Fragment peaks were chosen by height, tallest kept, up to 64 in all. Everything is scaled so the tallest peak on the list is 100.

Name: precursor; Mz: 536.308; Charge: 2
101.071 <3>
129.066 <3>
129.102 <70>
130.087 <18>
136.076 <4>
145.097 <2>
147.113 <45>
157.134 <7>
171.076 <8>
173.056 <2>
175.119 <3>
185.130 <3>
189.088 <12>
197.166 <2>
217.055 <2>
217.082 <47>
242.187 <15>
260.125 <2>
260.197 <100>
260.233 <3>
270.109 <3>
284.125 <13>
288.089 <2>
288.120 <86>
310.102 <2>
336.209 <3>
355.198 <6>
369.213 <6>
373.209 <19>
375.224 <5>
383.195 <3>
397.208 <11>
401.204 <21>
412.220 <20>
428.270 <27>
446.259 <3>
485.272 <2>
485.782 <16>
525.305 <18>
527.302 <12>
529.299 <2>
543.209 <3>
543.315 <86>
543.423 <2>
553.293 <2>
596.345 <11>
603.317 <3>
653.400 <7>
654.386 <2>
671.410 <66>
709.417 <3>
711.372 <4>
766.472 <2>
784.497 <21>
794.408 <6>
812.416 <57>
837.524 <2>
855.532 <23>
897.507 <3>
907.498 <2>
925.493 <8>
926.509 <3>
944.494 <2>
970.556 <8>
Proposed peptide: TDAIKPADLK
Assignment confidence: near certain
Alternative assignments: nothing close
Mods: none; Calculated monoisotopic mass: 1070.5972 Da; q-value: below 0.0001; Protein: Phosphoribosylformylglycinamidine cyclo-ligase (purM, Q6LXU3); Species: Methanococcus maripaludis; Neutral mass: 1070.601 Da
Peak labels:
mz,ion
147.113,y1 +K
260.197,y2 +L
375.224,y3 +D
446.259,y4 +A
543.315,y5 +P
671.410,y6 +K
336.209,y6^2+
784.497,y7 +I
855.532,y8 +A
428.270,y8^2+
970.556,y9 +D
485.782,y9^2+
217.082,b2 +TD
288.120,b3 +A
401.204,b4 +I
529.299,b5 +K
812.416,b8 +PAD
925.493,b9 +L
129.102,y1-H2O
130.087,y1-NH3
242.187,y2-H2O
525.305,y5-H2O
653.400,y6-H2O
654.386,y6-NH3
837.524,y8-H2O
270.109,b3-H2O
383.195,b4-H2O
794.408,b8-H2O
907.498,b9-H2O
189.088,a2
260.125,a3
373.209,a4
897.507,a9
527.302,prec-H2O^2+
157.134,internal AI-CO
185.130,internal AI
284.125,internal PAD
397.208,internal PADL
412.220,internal KPAD

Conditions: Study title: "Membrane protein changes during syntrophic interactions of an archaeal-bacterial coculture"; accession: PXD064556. Species in the dataset: Nitratidesulfovibrio vulgaris str. Hildenborough and Methanococcus maripaludis S2. Sample conditions: treatment: monoculture; material: whole cells; medium: CCMA medium, anaerobic, 37 °C; time: stationary phase. Peptides were produced with trypsin as the protease. Instrument: Orbitrap Exploris 480 (fragmentation by HCD).